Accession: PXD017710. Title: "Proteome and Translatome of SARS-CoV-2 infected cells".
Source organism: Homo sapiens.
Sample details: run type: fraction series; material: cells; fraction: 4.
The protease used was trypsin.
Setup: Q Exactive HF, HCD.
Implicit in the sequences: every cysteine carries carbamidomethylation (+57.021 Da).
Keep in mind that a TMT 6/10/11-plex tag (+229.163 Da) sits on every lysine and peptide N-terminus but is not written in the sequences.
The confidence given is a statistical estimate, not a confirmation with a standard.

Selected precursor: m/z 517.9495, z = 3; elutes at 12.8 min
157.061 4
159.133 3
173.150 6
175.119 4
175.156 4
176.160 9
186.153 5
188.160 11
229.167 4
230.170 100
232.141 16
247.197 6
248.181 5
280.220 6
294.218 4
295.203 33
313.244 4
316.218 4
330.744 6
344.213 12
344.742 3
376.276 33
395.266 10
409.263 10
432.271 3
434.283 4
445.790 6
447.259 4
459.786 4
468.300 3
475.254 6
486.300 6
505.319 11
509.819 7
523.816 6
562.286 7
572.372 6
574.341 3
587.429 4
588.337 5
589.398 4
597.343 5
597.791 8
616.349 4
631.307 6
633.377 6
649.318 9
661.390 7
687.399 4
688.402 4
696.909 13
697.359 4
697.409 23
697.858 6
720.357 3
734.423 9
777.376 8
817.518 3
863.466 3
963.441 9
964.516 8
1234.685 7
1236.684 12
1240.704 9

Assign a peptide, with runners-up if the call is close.
NMSSAGADGRK [99%]

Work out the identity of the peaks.
230.170 is tag ion, 295.203 is y3++, 316.218 is a1, 344.213 is b1, 376.276 is y1, 447.259 is a2, 475.254 is b2, 562.286 is b3, 572.372 is y3-NH3, 589.398 is y3, 631.307 is b4-H2O, 649.318 is b4, 687.399 is y4-NH3, 720.357 is b5, 777.376 is b6, 963.441 is b8
Another precursor seems to contribute: KTETQEK [z=3] - 505.319 is y2, 633.377 is y3, 734.423 is y4, 817.518 is b3, 863.466 is y5, 964.516 is y6